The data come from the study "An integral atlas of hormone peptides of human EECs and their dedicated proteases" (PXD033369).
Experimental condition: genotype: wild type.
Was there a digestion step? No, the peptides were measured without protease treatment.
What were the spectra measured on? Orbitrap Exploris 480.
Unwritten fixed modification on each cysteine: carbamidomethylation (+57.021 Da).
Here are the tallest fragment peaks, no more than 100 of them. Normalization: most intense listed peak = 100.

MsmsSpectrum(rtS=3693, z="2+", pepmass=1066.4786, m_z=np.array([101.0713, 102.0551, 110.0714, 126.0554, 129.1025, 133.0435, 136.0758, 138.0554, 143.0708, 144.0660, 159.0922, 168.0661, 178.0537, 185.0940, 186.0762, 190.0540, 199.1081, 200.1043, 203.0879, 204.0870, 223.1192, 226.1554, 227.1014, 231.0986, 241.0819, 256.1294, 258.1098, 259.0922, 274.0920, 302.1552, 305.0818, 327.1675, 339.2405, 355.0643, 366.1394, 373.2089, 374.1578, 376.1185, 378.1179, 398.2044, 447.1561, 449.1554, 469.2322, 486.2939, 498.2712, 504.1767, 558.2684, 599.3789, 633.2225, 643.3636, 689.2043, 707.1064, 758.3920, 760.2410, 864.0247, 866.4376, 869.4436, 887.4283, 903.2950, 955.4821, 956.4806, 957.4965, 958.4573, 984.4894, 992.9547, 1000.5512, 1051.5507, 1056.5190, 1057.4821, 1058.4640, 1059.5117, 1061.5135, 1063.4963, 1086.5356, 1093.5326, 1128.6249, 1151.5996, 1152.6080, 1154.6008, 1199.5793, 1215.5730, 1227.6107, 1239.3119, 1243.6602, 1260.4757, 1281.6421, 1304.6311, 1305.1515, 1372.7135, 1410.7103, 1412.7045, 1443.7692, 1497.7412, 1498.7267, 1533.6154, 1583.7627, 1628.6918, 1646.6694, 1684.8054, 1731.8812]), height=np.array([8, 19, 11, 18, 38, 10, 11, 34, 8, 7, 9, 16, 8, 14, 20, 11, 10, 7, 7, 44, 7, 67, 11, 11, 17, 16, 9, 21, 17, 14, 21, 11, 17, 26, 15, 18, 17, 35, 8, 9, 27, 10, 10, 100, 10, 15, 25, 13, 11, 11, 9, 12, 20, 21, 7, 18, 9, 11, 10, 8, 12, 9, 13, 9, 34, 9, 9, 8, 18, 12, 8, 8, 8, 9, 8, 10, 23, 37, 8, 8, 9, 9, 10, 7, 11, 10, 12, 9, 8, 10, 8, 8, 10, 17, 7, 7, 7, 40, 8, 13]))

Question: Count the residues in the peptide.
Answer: It has 18 residues.

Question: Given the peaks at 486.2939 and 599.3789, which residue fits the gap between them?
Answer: The spacing of 113.0850 matches leucine or isoleucine (L/I), whose residue mass is 113.0841.

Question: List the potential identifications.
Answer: [Gln->pyro-Glu]-QECCQAEDKGACLLPKIE (prob. 0.99)

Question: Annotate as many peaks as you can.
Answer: 486.29 y4, 599.38 y5, 1000.55 y9, 1243.66 y11, 1372.71 y12, 1443.77 y13, 866.44 y15^2, 241.08 b2, 689.20 b5, 760.24 b6, 1260.48 b11, 1646.67 b14, 992.95 b17^2, 1057.48 parent-18^2, 339.24 LPK internal, 101.07 Q immonium, 102.06 E immonium, 133.04 C(cam) immonium

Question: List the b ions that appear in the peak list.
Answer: b2, b5, b6, b11, b14 and b17.

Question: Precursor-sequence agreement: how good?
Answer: Computed m/z 1066.4765, giving +2.0 ppm error.

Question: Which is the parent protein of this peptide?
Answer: Albumin (ALB, P02769, Bos taurus), residues 189 to 206.